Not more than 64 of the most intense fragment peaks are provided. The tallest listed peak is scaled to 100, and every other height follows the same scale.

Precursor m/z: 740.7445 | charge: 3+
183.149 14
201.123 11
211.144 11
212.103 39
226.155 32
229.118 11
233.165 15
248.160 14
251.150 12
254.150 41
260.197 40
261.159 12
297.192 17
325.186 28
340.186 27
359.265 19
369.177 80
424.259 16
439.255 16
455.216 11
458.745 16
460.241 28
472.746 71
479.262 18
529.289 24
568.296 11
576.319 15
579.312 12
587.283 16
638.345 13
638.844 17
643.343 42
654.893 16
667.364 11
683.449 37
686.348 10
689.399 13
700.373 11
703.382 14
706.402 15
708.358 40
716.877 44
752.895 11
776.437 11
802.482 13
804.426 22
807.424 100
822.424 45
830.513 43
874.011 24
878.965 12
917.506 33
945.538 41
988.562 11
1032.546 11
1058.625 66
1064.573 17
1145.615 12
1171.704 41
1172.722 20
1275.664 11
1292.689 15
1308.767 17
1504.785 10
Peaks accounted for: y2+ +IK = 260.197, y3+ +V = 359.265, y6+ +PNI = 683.449, y7+ +F = 830.513, y8+ +D = 945.538, y9+ +L = 1058.625, y10+ +L = 1171.704, y11+ +H = 1308.767, y11++ = 654.893, y15++ = 874.011, b11+ = 1275.664, b11++ = 638.345, internal-PNI = 325.186, internal-PLE = 340.186, internal-PNIV = 424.259, internal-PLEV = 439.255, internal-LEVH = 479.262, internal-PLEVHL = 689.399, b11++ isotope = 638.844
Match: GMLD(cam)PLEVHLLDFPNIVIK
Conf.: 0.25
Alternative assignments: GM(cam)LDPLEVHLLDFPNIVIK (prob. 0.20); (cam)-GMLDPLEVHLLDFPNIVIK (prob. 0.15)
Neutral mass: 2219.212 Da

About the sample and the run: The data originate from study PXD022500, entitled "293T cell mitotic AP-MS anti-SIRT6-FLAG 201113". The sample originates from Homo sapiens. Experimental condition: strain: HEK293T; material: cells; treatment: paclitaxel (mitotic arrest); time: mitosis; medium: DMEM with 10% fetal bovine serum; extract: anti-FLAG immunoprecipitation, in-gel digest. The proteins had been digested by trypsin. Acquired on Q Exactive HF with HCD.